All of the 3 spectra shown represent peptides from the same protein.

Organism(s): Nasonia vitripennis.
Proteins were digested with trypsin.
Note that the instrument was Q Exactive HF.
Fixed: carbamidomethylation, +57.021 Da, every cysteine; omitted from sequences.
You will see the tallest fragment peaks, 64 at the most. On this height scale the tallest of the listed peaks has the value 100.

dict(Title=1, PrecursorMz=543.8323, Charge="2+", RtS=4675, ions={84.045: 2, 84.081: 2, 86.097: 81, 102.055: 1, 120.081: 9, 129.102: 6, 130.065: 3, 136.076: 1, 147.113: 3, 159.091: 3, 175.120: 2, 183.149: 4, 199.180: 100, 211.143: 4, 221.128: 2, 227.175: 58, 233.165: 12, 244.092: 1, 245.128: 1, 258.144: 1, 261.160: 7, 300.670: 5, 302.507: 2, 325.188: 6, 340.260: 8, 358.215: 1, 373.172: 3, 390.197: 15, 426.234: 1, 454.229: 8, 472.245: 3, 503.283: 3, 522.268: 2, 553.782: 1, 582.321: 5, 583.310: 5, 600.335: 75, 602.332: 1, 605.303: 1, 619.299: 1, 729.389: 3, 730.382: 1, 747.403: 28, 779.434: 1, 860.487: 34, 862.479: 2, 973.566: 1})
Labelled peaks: [(147.113, "y_1 +K"), (390.197, "y_3 +NE"), (503.283, "y_4 +L"), (600.335, "y_5 +P"), (300.670, "y_5^2"), (747.403, "y_6 +F"), (860.487, "y_7 +L"), (973.566, "y_8 +I"), (227.175, "b_2 +LI"), (340.260, "b_3 +L"), (129.102, "y_1-H2O"), (258.144, "y_2-H2O"), (373.172, "y_3-NH3"), (582.321, "y_5-H2O"), (583.310, "y_5-NH3"), (729.389, "y_6-H2O"), (730.382, "y_6-NH3"), (199.180, "a_2"), (183.149, "int. PL-CO"), (211.143, "int. PL"), (233.165, "int. LF-CO"), (244.092, "int. NE"), (245.128, "int. FP"), (261.160, "int. LF"), (325.188, "int. PLN"), (358.215, "int. LFP"), (454.229, "int. PLNE"), (84.045, "immonium E-H2O"), (84.081, "immonium K-NH3"), (86.097, "immonium L/I"), (102.055, "immonium E"), (120.081, "immonium F")]
ID: LILFPLNEK
Assignment confidence: 99%
Also possible: none

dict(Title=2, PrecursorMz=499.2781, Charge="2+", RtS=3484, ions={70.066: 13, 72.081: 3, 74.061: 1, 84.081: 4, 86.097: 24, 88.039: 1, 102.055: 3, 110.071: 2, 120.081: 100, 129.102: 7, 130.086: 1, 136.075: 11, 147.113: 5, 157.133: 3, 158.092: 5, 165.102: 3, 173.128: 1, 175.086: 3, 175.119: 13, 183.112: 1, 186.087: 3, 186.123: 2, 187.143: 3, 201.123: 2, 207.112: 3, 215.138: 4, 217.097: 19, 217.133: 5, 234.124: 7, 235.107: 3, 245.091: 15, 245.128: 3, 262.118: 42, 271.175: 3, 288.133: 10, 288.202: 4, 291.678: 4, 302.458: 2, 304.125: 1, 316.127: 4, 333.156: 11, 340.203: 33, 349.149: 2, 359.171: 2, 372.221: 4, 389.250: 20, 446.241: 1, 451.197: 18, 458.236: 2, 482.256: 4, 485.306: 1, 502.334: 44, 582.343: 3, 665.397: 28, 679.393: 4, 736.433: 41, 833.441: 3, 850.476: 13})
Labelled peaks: [(175.119, "y_1 +R"), (288.202, "y_2 +L"), (389.250, "y_3 +T"), (502.334, "y_4 +I"), (665.397, "y_5 +Y"), (736.433, "y_6 +A"), (850.476, "y_7 +N"), (262.118, "b_2 +FN"), (333.156, "b_3 +A"), (158.092, "y_1-NH3"), (271.175, "y_2-NH3"), (372.221, "y_3-NH3"), (485.306, "y_4-NH3"), (245.091, "b_2-NH3"), (316.127, "b_3-NH3"), (234.124, "a_2"), (186.087, "int. NA"), (187.143, "int. IT-CO"), (207.112, "int. AY-CO"), (215.138, "int. IT"), (235.107, "int. AY"), (349.149, "int. NAY"), (74.061, "immonium T"), (86.097, "immonium L/I"), (120.081, "immonium F"), (136.075, "immonium Y")]
ID: FNAYITLR
Assignment confidence: 99%
Also possible: none

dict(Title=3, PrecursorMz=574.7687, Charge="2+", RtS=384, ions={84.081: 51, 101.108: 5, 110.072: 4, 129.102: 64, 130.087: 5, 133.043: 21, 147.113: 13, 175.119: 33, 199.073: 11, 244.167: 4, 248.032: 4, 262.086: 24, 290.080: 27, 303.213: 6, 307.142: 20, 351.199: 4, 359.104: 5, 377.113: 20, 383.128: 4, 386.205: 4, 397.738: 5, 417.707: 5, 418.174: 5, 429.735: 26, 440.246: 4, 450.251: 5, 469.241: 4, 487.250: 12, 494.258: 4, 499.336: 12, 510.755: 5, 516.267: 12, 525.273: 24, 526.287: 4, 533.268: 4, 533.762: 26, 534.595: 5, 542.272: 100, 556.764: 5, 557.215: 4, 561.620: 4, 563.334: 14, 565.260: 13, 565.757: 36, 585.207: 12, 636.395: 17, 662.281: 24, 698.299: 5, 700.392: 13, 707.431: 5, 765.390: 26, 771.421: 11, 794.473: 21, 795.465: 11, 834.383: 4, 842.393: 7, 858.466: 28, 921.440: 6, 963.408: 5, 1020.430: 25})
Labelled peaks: [(147.113, "y_1 +K"), (307.142, "y_2 +C"), (662.281, "y_5 +PEE"), (963.408, "y_8 +EAT"), (1020.430, "y_9 +G"), (386.205, "b_4"), (487.250, "b_5 +T"), (842.393, "b_8 +PEE"), (129.102, "y_1-H2O"), (130.087, "y_1-NH3"), (418.174, "y_3-H2O"), (469.241, "b_5-H2O"), (101.108, "a_1"), (565.757, "parent-H2O^2"), (84.081, "immonium K-NH3"), (133.043, "immonium C(cam)")]
ID: KGEATPEECK
Assignment confidence: 99%
Also possible: none

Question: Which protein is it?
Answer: 60S ribosomal protein L13 (100116342, K7IV97).

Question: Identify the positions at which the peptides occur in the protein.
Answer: LILFPLNEK (122-130), KGEATPEECK (134-143), FNAYITLR (176-183).

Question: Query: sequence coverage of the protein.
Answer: 27 of 220 amino acid residues (12%).